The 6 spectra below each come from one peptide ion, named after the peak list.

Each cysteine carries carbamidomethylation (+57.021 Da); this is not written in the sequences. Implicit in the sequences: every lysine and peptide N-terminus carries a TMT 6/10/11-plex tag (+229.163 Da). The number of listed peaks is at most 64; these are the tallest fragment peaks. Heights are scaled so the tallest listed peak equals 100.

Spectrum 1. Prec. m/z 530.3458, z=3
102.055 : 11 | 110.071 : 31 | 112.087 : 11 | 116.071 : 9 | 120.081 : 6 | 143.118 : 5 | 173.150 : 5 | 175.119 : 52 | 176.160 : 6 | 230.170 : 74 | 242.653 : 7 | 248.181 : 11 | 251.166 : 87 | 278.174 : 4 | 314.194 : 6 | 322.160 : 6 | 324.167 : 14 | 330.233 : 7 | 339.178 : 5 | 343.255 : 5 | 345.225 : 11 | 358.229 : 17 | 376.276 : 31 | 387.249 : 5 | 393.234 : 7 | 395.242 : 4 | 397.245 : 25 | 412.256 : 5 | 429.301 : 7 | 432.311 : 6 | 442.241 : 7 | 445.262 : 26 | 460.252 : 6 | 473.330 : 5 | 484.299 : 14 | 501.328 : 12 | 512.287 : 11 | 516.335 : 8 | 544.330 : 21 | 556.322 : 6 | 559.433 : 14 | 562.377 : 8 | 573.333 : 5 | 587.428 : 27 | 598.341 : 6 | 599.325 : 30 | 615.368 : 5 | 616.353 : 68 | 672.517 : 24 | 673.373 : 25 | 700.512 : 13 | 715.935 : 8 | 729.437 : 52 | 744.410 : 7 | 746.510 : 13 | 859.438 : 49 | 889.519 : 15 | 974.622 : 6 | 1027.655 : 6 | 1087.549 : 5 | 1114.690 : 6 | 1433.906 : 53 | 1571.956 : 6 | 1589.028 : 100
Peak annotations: immonium E = 102.055, whole tag = 230.170, y1 = 376.276, y6++ = 445.262, a1 = 559.433, y3 = 562.377, b1 = 587.428, a2 = 672.517, b2 = 700.512, y6 = 889.519, b5 = 1027.655, b6 = 1114.690, precursor = 1589.028
Possible sequences:
1) KIPTESVK (good, 90%)
Theoretical neutral mass: 1588.0168 Da
Share of listed intensity explained: 31%
Cleavages seen: 5 of 7
Protein: Protein O-mannosyl-transferase TMTC3 (TMTC3, Q6ZXV5)
Protein positions: 841-848
Species: Homo sapiens
Measured neutral mass: 1588.016 Da

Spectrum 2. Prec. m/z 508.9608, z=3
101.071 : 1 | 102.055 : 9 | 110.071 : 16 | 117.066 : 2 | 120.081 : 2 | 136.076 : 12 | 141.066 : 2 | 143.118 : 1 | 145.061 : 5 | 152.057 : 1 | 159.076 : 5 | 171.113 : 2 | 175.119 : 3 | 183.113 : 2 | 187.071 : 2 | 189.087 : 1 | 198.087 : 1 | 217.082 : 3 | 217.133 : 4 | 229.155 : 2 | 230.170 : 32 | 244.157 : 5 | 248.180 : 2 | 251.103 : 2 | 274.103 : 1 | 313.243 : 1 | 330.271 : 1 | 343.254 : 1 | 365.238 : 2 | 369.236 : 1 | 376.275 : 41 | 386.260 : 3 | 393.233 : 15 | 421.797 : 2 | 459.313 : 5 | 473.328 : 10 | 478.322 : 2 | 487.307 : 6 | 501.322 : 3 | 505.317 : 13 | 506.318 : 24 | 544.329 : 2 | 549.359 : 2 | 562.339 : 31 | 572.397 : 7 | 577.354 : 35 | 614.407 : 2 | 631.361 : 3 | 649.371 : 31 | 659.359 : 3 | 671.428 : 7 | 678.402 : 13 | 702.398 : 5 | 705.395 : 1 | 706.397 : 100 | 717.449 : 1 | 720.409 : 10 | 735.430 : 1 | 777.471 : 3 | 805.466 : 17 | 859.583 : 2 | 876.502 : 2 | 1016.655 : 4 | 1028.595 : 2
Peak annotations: immonium E = 102.055, int(SG-CO) = 117.066, immonium Y = 136.076, int(AS-H2O) = 141.066, int(VA-CO) = 143.118, int(SG) = 145.061, int(AS) = 159.076, int(VA) = 171.113, int(GE) = 187.071, whole tag = 230.170, y2-H2O++ = 244.157, int(SGE) = 274.103, a1 = 365.238, y1 = 376.275, b1 = 393.233, a2 = 478.322, y2-H2O = 487.307, y2 = 505.317, b2 = 506.318, y3-H2O = 544.329, a3 = 549.359, y3 = 562.339, b3 = 577.354, y4-H2O = 631.361, y4 = 649.371, a4 = 678.402, y5-H2O = 702.398, b4 = 706.397, y5 = 720.409, a5 = 777.471, b5 = 805.466, b6 = 876.502
Possible sequences:
1) YLAEVASGEK (firm, 99%)
Theoretical neutral mass: 1523.8601 Da
Share of listed intensity explained: 82%
Cleavages seen: 9 of 9
Protein: 14-3-3 protein eta (YWHAH, Q04917)
Protein positions: 133-142
Species: Homo sapiens
Measured neutral mass: 1523.861 Da

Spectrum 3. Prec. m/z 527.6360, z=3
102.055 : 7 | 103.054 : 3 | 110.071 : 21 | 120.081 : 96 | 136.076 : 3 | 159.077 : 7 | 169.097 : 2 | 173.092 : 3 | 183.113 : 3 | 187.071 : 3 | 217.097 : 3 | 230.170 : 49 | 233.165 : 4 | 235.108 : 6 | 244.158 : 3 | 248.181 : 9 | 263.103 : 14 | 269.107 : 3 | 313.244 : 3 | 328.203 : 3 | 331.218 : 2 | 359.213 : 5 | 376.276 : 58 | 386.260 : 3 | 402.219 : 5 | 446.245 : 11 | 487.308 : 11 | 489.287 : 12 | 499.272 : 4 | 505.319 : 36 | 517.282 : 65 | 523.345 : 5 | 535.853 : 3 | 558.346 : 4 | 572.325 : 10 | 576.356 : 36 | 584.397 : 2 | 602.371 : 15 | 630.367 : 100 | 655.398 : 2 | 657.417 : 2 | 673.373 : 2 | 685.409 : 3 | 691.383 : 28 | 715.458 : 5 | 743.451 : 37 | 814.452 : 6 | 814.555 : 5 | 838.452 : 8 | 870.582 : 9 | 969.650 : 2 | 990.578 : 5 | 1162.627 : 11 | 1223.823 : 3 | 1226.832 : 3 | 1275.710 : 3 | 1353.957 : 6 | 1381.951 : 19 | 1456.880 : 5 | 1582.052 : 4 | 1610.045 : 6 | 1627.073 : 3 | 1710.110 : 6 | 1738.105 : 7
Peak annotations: immonium E = 102.055, immonium F = 120.081, int(SA) = 159.077, int(DA) = 187.071, whole tag = 230.170, int(FD-CO) = 235.108, y2-H2O++ = 244.158, int(FD) = 263.103, a1 = 331.218, b1 = 359.213, y1 = 376.276, b2 = 446.245, y2-H2O = 487.308, a3 = 489.287, b3-H2O = 499.272, y2 = 505.319, b3 = 517.282, y3-H2O = 558.346, y3 = 576.356, a4 = 602.371, b4 = 630.367, y4-H2O = 673.373, y4 = 691.383, a5 = 715.458, b5 = 743.451, y5 = 838.452
Possible sequences:
1) ESALLFDAEK (firm, 99%)
Theoretical neutral mass: 1579.8863 Da
Share of listed intensity explained: 76%
Cleavages seen: 9 of 9
Protein: Endoplasmic reticulum aminopeptidase 1 (ERAP1, Q9NZ08)
Protein positions: 329-338
Species: Homo sapiens
Measured neutral mass: 1579.886 Da

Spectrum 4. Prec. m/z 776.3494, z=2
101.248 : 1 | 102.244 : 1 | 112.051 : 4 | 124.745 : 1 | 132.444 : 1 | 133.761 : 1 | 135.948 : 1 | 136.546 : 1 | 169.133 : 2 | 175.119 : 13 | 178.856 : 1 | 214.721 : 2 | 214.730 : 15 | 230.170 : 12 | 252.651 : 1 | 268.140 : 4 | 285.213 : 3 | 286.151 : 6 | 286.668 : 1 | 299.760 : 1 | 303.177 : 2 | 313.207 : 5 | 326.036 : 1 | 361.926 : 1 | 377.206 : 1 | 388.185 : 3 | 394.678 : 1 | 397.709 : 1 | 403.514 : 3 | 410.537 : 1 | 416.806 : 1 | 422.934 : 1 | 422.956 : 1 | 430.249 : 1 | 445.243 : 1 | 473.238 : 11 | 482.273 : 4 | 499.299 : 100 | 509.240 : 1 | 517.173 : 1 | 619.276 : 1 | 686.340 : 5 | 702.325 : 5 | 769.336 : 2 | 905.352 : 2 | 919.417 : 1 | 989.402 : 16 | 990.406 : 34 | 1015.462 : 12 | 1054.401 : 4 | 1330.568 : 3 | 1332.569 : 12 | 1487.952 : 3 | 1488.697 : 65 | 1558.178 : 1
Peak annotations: y1 = 175.119, whole tag = 230.170, y2-NH3 = 286.151, y2 = 303.177, b1 = 377.206, b2-CH4SO = 473.238, y4-NH3 = 482.273, y4 = 499.299, a2 = 509.240, int(PGCSD) = 517.173, b7-CH4SO = 989.402, y9 = 1015.462
Possible sequences:
1) M[Oxidation]CPGCSDPVQR (firm, 99%)
Theoretical neutral mass: 1550.6843 Da
Share of listed intensity explained: 46%
Cleavages seen: 5 of 10
Protein: E3 ubiquitin-protein ligase Hakai (CBLL1, Q75N03)
Protein positions: 144-154
Species: Homo sapiens
Measured neutral mass: 1550.684 Da

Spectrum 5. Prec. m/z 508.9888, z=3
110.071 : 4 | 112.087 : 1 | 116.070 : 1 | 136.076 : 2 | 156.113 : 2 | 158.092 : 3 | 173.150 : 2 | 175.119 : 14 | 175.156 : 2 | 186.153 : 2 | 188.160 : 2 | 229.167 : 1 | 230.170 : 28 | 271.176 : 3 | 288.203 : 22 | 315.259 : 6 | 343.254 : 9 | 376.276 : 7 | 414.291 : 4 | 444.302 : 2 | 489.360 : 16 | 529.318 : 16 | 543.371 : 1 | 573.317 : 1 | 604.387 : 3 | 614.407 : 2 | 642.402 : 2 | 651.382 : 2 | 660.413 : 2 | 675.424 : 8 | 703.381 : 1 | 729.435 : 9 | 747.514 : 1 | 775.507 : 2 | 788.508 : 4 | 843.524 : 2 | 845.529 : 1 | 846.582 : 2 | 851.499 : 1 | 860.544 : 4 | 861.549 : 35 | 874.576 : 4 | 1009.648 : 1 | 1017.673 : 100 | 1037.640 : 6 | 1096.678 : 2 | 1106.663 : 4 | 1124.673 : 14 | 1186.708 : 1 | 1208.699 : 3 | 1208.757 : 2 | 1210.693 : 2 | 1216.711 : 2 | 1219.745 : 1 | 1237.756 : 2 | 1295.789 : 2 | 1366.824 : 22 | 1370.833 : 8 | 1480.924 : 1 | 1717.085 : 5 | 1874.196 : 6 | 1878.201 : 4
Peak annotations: immonium R-NH3 = 112.087, immonium Y = 136.076, y1-NH3 = 158.092, y1 = 175.119, whole tag = 230.170, y2-NH3 = 271.176, y2 = 288.203, y5 = 651.382, a3 = 747.514, b3 = 775.507, a4 = 846.582, y7 = 851.499, b4 = 874.576, a5 = 1009.648, b5 = 1037.640, a6 = 1096.678, b6-H2O = 1106.663, b6 = 1124.673, y8 = 1208.757, b7-H2O = 1219.745, b7 = 1237.756
Possible sequences:
1) SKTVYSILR (firm, 99%)
Theoretical neutral mass: 1523.9441 Da
Share of listed intensity explained: 28%
Cleavages seen: 8 of 8
Protein: Eukaryotic translation initiation factor 2 subunit 1 (EIF2S1, P05198)
Protein positions: 105-113
Species: Homo sapiens
Measured neutral mass: 1523.945 Da

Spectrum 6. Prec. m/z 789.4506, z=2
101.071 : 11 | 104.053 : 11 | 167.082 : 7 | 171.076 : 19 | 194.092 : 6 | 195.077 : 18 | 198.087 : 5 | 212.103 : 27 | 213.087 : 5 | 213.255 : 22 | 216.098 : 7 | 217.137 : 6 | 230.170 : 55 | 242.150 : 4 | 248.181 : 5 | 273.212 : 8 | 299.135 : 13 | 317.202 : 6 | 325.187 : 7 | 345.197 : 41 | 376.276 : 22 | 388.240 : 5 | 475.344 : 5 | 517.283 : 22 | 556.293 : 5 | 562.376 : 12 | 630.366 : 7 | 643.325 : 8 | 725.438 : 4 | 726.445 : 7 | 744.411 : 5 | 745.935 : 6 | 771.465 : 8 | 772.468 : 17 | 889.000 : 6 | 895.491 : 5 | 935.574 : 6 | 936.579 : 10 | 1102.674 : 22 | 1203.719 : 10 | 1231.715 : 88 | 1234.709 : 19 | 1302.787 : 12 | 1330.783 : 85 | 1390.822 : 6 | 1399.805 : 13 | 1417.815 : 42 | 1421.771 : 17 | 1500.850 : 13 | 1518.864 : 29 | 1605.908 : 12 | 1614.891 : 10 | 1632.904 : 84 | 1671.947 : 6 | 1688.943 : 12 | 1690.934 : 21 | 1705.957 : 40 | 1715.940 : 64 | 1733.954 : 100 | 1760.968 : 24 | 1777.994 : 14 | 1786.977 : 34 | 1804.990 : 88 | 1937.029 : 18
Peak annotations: whole tag = 230.170, a1 = 317.202, b1 = 345.197, y1 = 376.276, y2 = 475.344, b3 = 556.293, y3 = 562.376, b4 = 643.325, y4 = 725.438, y6 = 935.574
Possible sequences:
1) DPNSPLYSVK (good, 90%)
Theoretical neutral mass: 1576.8867 Da
Share of listed intensity explained: 12%
Cleavages seen: 7 of 9
Measured neutral mass: 1576.887 Da

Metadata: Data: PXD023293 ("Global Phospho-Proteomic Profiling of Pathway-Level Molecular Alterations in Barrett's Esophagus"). The sample was prepared from Homo sapiens. Biopsies lysed in 8 M urea, homogenized, reduced/alkylated, trypsin digested, TMT-11plex labelled and pooled; offline reverse-phase fractionation (discovery cohort); TiO2 phosphopeptide enrichment; Easy nLC 1200 nanoflow LC on Q Exactive HF-X, HCD; MaxQuant search. The proteins were cleaved with trypsin. The data come from Q Exactive HF-X. The peak lists were processed by MaxQuant, which moves fragments of known charge to their 1+ m/z.